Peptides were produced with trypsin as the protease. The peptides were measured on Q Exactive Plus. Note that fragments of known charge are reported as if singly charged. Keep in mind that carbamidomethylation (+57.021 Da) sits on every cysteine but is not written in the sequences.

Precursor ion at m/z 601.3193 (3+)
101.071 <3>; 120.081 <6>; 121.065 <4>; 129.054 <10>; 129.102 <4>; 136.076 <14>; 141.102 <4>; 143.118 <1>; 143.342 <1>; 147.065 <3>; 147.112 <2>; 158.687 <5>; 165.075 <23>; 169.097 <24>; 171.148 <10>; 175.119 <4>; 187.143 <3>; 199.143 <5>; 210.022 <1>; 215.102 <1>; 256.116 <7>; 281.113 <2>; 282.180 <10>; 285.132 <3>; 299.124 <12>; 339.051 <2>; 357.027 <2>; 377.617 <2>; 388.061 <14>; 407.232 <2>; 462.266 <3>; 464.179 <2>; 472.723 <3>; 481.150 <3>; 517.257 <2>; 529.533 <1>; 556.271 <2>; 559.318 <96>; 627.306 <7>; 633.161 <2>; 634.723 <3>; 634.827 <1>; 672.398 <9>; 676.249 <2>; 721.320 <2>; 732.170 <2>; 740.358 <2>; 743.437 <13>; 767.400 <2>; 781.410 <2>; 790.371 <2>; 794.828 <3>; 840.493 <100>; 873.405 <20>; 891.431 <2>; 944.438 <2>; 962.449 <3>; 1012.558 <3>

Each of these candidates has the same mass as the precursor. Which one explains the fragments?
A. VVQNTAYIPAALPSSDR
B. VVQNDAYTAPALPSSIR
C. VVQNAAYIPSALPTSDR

Final answer: B, VVQNDAYTAPALPSSIR. Ion types: b and y; matched: 2 for A, 11 for B and 2 for C.

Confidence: 0.99
Fragment annotation: 175.119 -> y1; 462.266 -> y4; 559.318 -> y5; 672.398 -> y6; 743.437 -> y7; 840.493 -> y8; 199.143 -> b2; 556.271 -> b5; 627.306 -> b6; 790.371 -> b7; 962.449 -> b9; 873.405 -> b8-H2O; 944.438 -> b9-H2O; 171.148 -> a2; 141.102 -> AP-CO internal; 169.097 -> AP internal; 282.180 -> PAL internal; 464.179 -> NDAY internal; 101.071 -> imm. Q; 136.076 -> imm. Y